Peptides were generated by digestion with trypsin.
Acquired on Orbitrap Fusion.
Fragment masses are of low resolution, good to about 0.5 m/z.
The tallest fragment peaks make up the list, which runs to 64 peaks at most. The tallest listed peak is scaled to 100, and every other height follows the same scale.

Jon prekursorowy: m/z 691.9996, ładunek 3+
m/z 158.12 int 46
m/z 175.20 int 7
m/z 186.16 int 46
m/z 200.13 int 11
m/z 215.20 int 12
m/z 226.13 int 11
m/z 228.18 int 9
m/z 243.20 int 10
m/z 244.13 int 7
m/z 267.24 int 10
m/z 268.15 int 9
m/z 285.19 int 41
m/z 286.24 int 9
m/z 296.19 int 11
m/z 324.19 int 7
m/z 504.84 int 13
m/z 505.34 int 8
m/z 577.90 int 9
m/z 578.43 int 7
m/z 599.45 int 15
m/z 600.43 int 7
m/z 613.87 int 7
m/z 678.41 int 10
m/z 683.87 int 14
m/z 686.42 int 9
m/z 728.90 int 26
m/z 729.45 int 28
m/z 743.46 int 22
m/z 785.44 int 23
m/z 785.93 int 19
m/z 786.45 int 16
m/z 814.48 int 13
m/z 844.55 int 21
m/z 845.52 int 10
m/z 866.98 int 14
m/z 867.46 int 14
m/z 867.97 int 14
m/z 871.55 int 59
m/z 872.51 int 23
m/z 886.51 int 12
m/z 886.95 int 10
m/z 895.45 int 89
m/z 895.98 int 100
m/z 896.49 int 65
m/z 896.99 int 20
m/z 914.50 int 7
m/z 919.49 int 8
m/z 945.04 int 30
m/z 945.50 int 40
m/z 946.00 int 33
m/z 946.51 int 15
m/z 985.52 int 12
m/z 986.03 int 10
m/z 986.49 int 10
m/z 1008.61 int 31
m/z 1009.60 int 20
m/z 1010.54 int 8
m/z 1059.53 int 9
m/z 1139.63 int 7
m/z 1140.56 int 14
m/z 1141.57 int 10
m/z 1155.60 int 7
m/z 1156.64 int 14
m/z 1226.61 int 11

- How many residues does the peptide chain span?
  It contains 20 residues.

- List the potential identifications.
  NAVGYLTESMHGAGSPQAQR
Confidence: 99%

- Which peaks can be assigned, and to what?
  a2	158.12
y1	175.20
b2	186.16
b3-H2O	267.24
b3	285.19
b4-H2O	324.19
y10++	504.84
b5	505.34
y16+++	578.43
y5	599.45
y12++	613.87
y13++	678.41
y6	686.42
y14++	728.90
y7	743.46
y15++	785.44
y8	814.48
y16++	866.98
y9	871.55
y9 isotope	872.51
b18++ or y17-H2O++	886.51
y17++	895.45
y18++	945.04
y10	1008.61
y10 isotope	1009.60
y11	1139.63
y12	1226.61

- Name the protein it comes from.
  Vinylacetyl-CoA Delta-isomerase (Nmar_0207, A9A1Y2), residues 442 to 461.